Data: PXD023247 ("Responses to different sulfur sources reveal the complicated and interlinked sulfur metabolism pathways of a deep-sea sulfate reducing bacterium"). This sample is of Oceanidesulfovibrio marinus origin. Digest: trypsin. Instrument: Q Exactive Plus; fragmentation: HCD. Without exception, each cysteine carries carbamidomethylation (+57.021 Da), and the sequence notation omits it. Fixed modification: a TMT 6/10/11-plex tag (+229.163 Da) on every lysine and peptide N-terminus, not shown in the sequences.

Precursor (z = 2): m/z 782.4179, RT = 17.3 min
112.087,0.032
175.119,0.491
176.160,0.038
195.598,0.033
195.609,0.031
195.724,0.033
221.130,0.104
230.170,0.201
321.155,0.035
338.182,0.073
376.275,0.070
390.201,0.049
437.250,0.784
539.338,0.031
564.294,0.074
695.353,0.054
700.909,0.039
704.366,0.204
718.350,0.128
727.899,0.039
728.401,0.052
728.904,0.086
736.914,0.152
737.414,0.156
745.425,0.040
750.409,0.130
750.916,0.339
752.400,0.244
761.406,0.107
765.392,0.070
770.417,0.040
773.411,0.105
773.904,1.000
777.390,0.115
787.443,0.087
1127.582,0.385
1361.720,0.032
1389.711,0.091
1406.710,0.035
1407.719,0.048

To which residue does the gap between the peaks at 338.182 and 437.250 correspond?
The residue mass of valine (V) is 99.068, which matches the gap of 99.068.

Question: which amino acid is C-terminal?
Residue: arginine (R).

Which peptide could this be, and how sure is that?
CLQRPQDVYR (high, 99%)

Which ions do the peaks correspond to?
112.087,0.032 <R-17 immonium>
175.119,0.491 <y1>
176.160,0.038 <?>
195.598,0.033 <?>
195.609,0.031 <?>
195.724,0.033 <?>
221.130,0.104 <?>
230.170,0.201 <intact tag>
321.155,0.035 <y2-17>
338.182,0.073 <y2>
376.275,0.070 <?>
390.201,0.049 <b1>
437.250,0.784 <y3>
539.338,0.031 <?>
564.294,0.074 <b7^2>
695.353,0.054 <?>
700.909,0.039 <?>
704.366,0.204 <?>
718.350,0.128 <?>
727.899,0.039 <?>
728.401,0.052 <?>
728.904,0.086 <?>
736.914,0.152 <?>
737.414,0.156 <?>
745.425,0.040 <?>
750.409,0.130 <?>
750.916,0.339 <?>
752.400,0.244 <?>
761.406,0.107 <?>
765.392,0.070 <?>
770.417,0.040 <b4-17>
773.411,0.105 <precursor-18^2>
773.904,1.000 <precursor-17^2>
777.390,0.115 <y6>
787.443,0.087 <b4>
1127.582,0.385 <b7>
1361.720,0.032 <a9>
1389.711,0.091 <b9>
1406.710,0.035 <?>
1407.719,0.048 <?>

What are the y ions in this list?
y1, y2, y3 and y6.

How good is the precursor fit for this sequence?
Calculated m/z 782.4168 implies an error of +1.4 ppm.

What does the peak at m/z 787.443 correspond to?
m/z 787.443 corresponds to b4, i.e. the first 4 residues (CLQR), charge 1+.